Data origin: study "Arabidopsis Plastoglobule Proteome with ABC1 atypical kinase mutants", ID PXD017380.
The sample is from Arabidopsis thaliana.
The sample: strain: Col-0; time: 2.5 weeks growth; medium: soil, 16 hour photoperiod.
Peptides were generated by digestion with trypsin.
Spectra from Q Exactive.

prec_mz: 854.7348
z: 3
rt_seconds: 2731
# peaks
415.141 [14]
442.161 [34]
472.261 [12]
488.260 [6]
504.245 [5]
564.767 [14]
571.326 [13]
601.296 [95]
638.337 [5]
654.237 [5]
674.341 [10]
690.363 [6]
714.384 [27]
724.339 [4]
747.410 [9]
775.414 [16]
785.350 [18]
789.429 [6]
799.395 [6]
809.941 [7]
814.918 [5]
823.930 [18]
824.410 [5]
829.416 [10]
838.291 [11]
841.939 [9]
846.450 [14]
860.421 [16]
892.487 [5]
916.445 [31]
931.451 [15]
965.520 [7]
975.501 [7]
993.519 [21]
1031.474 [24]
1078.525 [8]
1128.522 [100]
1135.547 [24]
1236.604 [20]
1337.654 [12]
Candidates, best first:
1. AFPLGGFVGFPDNDPDSDIPVDDR (confidence 0.90)
Mods: none; Chemical formula: C115H164N28O39; Precursor error: +4.5 ppm; Explained intensity: 65%; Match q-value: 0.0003; Measured neutral mass: 2561.183 Da; Order not shown by the fragments: A1-F7, P11-D14, V21-R24
Annotated peaks: internal PDND 442.161; internal PLGGF 472.261; y4 504.245; y10++ 564.767; internal PLGGFV 571.326; y5 601.296; b7 690.363; y6 714.384; y14++ 785.350; b8 789.429; y7 829.416; b9 846.450; y8 916.445; b10-H2O 975.501; b10 993.519; y9 1031.474; y10 1128.522